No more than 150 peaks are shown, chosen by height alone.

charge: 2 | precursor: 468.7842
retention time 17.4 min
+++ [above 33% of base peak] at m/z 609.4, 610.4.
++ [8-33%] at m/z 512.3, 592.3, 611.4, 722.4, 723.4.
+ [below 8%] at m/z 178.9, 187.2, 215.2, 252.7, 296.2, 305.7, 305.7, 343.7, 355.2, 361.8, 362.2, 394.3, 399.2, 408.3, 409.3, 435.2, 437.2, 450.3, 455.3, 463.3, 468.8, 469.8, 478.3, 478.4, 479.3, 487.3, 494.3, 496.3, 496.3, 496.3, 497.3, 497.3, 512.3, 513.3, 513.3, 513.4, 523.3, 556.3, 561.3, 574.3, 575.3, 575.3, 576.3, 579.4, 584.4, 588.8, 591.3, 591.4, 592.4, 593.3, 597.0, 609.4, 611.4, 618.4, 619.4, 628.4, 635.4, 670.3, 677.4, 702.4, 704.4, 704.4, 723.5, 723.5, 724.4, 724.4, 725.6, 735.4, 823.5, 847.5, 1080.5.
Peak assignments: 215.2 (y2) | 512.3 (b5) | 592.3 (b6-NH3) | 609.4 (b6) | 722.4 (b7) | 723.4 (b7 M+1)
Proposed sequence: LGPMIPLPV
Chance of being right: 0.90
Mods: none
Molecular formula: C45H77N9O10S
Precursor mass error: +2.6 ppm
Intensity explained: 52%

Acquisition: Species: Homo sapiens. Digestion of the proteins employed chymotrypsin. Instrument: timsTOF Pro 2. Fragment masses are of low resolution, good to about 0.5 m/z.